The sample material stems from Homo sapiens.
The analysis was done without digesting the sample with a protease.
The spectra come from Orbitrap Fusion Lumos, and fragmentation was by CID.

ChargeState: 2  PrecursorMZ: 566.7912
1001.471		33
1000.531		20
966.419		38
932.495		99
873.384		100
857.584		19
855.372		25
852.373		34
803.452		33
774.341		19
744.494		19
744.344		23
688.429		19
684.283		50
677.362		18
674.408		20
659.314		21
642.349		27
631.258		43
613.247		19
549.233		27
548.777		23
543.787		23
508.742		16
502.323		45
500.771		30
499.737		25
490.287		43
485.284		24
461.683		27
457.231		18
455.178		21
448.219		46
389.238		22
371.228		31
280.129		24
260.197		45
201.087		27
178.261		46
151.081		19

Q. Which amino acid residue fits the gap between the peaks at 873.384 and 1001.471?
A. They sit 128.087 apart, and that matches lysine (K) (residue mass 128.095).

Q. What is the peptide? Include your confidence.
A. AEEDSVLEKL [99%]

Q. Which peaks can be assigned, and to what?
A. 201.087 = b2 | 260.197 = y2 | 371.228 = y3-H2O | 389.238 = y3 | 502.323 = y4 | 613.247 = b6-H2O | 631.258 = b6 | 688.429 = y6 | 744.344 = b7 | 803.452 = y7 | 855.372 = b8-H2O | 873.384 = b8 | 932.495 = y8 | 1001.471 = b9
Another precursor seems to contribute: SELQAIKTEL (2+, m/z 566.32): 490.287 = y4 | 642.349 = b6 | 674.408 = y6 | 1000.531 = b9